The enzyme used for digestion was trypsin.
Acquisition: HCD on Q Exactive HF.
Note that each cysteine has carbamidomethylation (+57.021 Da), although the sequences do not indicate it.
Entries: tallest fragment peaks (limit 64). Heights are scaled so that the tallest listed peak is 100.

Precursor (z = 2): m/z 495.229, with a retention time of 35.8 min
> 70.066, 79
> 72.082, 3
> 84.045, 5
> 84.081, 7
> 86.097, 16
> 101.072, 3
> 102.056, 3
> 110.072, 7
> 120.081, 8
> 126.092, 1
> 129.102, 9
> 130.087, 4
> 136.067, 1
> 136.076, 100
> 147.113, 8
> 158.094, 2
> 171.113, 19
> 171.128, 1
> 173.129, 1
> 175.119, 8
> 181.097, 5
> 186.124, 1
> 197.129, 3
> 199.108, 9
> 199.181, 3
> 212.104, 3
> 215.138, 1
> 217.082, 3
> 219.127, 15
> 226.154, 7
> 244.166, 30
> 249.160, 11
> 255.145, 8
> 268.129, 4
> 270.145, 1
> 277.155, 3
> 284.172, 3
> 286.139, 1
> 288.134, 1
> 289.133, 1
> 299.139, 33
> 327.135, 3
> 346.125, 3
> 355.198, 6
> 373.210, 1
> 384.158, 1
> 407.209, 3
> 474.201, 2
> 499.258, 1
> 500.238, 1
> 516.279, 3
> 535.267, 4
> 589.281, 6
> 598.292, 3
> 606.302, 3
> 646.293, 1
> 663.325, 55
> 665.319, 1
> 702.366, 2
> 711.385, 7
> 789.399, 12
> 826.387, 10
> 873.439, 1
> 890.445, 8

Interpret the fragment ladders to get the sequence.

The precursor, m/z 495.229 with charge state 2+, has neutral mass 988.443 Da.

y series | from C-terminus | start H2O + H+ (19.018):
y1 175.119: +156.101 = R
y3 407.209: +232.090 = possibly M + T (order not shown)
y4 535.267: +128.058 = Q
y5 606.302: +71.035 = A
y6 663.325: +57.023 = G
y7 826.387: +163.062 = Y
Remainder from the last y ion to MH+: 163.06 = Y

Stepping through the b ions from the N-terminus, beginning from a proton (1.007):
b2 327.135: +326.128 = possibly Y + Y
b3 384.158: +57.023 = G

Together the steps give YYGAQ[232.090 Da]R, with each open stretch written as its mass.

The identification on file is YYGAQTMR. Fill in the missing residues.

232.090 = TM (calculated 232.088)
The whole peptide comes to 988.444 Da, against 988.443 measured.

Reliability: very strong
Assignments:
imm Q-NH3 84.045
imm Q 101.072
imm Y 136.076
y1-NH3+ 158.094
y1+ 175.119
y2-NH3+ 289.133
a2+ 299.139
b2+ 327.135
b3+ 384.158
y3+ 407.209
y4+ 535.267
y5-NH3+ 589.281
y5+ 606.302
y6-NH3+ 646.293
y6+ 663.325
y7+ 826.387